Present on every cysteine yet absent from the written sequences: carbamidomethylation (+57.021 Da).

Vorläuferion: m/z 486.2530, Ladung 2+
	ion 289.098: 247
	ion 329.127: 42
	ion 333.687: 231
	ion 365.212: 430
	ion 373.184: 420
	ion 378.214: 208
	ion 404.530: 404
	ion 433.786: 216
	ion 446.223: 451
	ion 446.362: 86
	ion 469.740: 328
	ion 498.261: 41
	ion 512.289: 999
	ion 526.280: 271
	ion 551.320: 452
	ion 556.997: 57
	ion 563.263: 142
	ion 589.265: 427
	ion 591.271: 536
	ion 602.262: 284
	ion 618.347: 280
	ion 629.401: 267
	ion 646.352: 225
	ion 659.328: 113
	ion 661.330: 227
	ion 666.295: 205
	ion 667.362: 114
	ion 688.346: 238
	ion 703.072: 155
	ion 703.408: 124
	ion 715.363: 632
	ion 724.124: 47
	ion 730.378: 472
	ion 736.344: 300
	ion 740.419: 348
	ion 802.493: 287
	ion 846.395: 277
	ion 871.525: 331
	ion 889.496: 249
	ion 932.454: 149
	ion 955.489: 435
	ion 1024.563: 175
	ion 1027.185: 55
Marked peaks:
* 365.212 = y3
* 512.289 = y4
* 659.328 = y5
* 736.344 = b6-H2O
Possible identities:
1) QLAM(+15.99)FFAK [high]
Modified residues: oxidation on M4; Elemental formula: C46H70N10O11S; Monoisotopic mass: 970.4946 Da; Precursor error: -3.3 ppm; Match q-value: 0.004; From protein: Chromosomal replication initiator protein DnaA (dnaA, A0A1J7BZ45); Neutral mass: 970.491 Da

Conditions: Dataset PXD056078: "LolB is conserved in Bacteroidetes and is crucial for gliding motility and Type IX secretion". The sample was sourced from Flavobacterium johnsoniae. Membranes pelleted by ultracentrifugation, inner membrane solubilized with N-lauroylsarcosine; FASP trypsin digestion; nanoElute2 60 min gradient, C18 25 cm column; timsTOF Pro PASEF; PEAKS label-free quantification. The proteins had been digested by trypsin. Analysis was carried out on timsTOF Pro.